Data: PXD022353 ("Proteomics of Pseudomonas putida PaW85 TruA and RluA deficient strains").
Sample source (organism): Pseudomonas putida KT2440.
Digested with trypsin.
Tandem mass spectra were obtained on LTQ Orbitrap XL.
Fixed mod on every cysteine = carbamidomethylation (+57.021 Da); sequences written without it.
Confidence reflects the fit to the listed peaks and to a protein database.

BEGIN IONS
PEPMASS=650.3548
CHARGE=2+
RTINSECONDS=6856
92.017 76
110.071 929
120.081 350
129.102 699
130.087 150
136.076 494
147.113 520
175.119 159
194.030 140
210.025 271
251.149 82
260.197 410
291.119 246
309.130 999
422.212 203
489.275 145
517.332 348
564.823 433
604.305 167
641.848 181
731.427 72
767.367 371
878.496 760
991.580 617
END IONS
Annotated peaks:
147.113 → y1 +K
260.197 → y2 +I
517.332 → y5 +TGV
731.427 → y7 +VD
878.496 → y8 +F
991.580 → y9 +L
564.823 → y10++ +H
309.130 → b3 +NGH
422.212 → b4 +L
129.102 → y1-H2O
130.087 → y1-NH3
291.119 → b3-H2O
641.848 → precursor-NH3++
251.149 → int(HL)
110.071 → imm H
120.081 → imm F
Best candidate: NGHLFVDTGVIK
Match confidence: weak, 50%
Competing matches: NGHLFVDTGVLK - weak, 50%
Measured neutral mass: 1298.695 Da